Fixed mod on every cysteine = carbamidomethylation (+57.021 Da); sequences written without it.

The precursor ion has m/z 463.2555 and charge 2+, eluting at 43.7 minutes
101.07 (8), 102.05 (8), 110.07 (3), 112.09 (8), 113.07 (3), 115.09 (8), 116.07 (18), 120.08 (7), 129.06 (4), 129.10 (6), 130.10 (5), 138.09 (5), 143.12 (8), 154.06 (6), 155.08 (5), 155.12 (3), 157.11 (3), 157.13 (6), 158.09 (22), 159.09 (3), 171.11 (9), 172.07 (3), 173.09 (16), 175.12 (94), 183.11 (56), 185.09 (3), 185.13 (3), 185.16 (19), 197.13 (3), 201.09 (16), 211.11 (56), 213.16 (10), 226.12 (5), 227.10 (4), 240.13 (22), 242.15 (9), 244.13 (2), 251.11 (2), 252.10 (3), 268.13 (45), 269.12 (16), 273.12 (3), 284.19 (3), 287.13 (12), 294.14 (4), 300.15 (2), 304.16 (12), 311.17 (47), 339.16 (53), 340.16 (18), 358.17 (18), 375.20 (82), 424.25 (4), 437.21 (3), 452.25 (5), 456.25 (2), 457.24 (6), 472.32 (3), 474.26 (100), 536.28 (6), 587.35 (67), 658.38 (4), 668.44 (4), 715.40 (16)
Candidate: [Gln->pyro-Glu]-QVGALVAER
P(correct): 99%
Modified residues: cyclisation to pyroglutamate on the N-terminus; Chemical formula: C40H68N12O13; Calculated mass: 924.5029 Da; Taxon: Streptomyces coelicolor; Observed mass: 924.496 Da; Residues the ladder does not order: Q1-V2
Peak labels: y1 = 175.12; y2 = 304.16; y3 = 375.20; y4 = 474.26; y5 = 587.35; y6 = 658.38; y7 = 715.40; b2 = 211.11; b3 = 268.13; b4 = 339.16; b5 = 452.25; y1-H2O = 157.11; y1-NH3 = 158.09; y2-NH3 = 287.13; y3-NH3 = 358.17; y4-H2O = 456.25; y4-NH3 = 457.24; a2 = 183.11; a3 = 240.13; a4 = 311.17; a5 = 424.25; int. GA = 129.06; int. VA-CO = 143.12; int. AL-CO = 157.13; int. VA = 171.11; int. AE-CO = 173.09; int. AL = 185.13; int. LV-CO = 185.16; int. AE = 201.09; int. LV = 213.16; int. GAL = 242.15; int. ALV = 284.19; int. VAE = 300.15; Q immonium = 101.07; E immonium = 102.05; R-NH3 immonium = 112.09

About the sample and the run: Taxon: Streptomyces coelicolor A3(2). The study tests whether the antibiotic-responsive transcription factor WblC (WhiB7) changes the protein composition of ribosomes during tetracycline stress in Streptomyces coelicolor. 70S ribosome fractions from untreated wild type, tetracycline-treated wild type and tetracycline-treated ΔwblC cells were compared by label-free quantitative proteomics. The sample: strain: A3(2); material: 70S ribosome fraction; genotype: wild type; treatment: untreated. The proteins had been digested by trypsin. Which instrument and fragmentation? Q Exactive and HCD.